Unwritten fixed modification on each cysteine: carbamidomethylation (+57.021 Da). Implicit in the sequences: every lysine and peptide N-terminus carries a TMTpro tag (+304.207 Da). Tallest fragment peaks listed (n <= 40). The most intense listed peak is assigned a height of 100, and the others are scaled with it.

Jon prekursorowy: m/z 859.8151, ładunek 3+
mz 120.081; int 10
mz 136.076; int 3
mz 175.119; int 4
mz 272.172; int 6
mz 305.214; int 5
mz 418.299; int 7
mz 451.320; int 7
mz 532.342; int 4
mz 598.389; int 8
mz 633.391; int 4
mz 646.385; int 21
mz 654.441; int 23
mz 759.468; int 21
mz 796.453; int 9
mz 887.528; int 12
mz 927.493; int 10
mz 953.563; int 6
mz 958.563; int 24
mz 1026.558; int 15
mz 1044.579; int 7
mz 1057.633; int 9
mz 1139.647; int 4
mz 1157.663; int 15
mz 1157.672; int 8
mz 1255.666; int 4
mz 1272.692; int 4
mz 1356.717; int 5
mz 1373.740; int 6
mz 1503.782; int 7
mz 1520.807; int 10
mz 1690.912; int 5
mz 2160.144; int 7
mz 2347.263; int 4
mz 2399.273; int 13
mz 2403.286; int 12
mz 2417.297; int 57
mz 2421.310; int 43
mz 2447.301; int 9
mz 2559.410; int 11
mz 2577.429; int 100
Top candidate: LNNLQAVFTDLSSTDLIRPR (prob. 99%)
Precursor error: -0.5 ppm
Intensity explained: 59%
Cleavages seen: 14 of 19
Measured neutral mass: 2576.423 Da
Order not shown by the fragments: S12-D15, L16-R18
What each peak is:
120.08,imm. F
175.12,y(1)
272.17,y(2)
305.21,tag ion
418.30,b(1)
532.34,b(2)
646.39,b(3)
654.44,y(5)
759.47,b(4)
887.53,b(5)
958.56,b(6)
1044.58,y(9)
1057.63,b(7)
1139.65,y(10)-H2O
1157.66,y(10)
1255.67,y(11)-NH3
1272.69,y(11)
1356.72,y(12)-NH3
1373.74,y(12)
1503.78,y(13)-NH3
1520.81,y(13)
1690.91,y(15)
2160.14,y(19)
2577.43,prec

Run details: In terms of species, the sample is from Rattus norvegicus. The sample: material: hippocampus; time: aged (70 weeks old at start); tmt mix: ethanol gavage and water gavage rats; fraction: 5. The enzyme used for digestion was trypsin. The instrument in this experiment was Q Exactive HF.